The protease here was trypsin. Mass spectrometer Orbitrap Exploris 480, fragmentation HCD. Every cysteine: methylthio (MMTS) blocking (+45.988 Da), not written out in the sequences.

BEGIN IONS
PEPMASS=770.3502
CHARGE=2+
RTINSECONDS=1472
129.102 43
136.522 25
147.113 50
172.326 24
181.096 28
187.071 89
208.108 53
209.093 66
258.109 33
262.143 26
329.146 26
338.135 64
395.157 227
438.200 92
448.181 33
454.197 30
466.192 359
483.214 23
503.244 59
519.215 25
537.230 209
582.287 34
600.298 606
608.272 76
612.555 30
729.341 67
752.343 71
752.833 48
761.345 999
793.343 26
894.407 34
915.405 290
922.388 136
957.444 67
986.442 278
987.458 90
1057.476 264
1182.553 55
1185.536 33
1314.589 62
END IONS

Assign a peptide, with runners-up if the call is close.
QPEGAAAGEEPPSGDK (confidence 99%)

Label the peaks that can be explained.
| m/z | ion |
|---|---|
| 129.102 | y1-18 |
| 147.113 | y1 |
| 187.071 | internal EG |
| 208.108 | b2-18 |
| 209.093 | b2-17 |
| 258.109 | internal EGA |
| 262.143 | y2 |
| 329.146 | internal EGAA |
| 338.135 | b3-17 |
| 395.157 | b4-17 |
| 466.192 | b5-17 |
| 483.214 | b5 |
| 503.244 | y5 |
| 537.230 | b6-17 |
| 582.287 | y6-18 |
| 600.298 | y6 |
| 608.272 | b7-17 |
| 729.341 | y7 |
| 761.345 | prec-18^2 |
| 793.343 | b9-18 |
| 915.405 | y9 |
| 922.388 | b10-18 |
| 986.442 | y10 |
| 1057.476 | y11 |
| 1185.536 | y13 |
| 1314.589 | y14 |

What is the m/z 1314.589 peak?
m/z 1314.589 corresponds to y14, i.e. the last 14 residues (EGAAAGEEPPSGDK), charge 1+.

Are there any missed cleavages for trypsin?
No.

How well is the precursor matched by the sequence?
The theoretical m/z is 770.3497, which gives an error of +0.6 ppm.

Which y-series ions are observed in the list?
y1, y2, y5, y6, y7, y9, y10, y11, y13 and y14.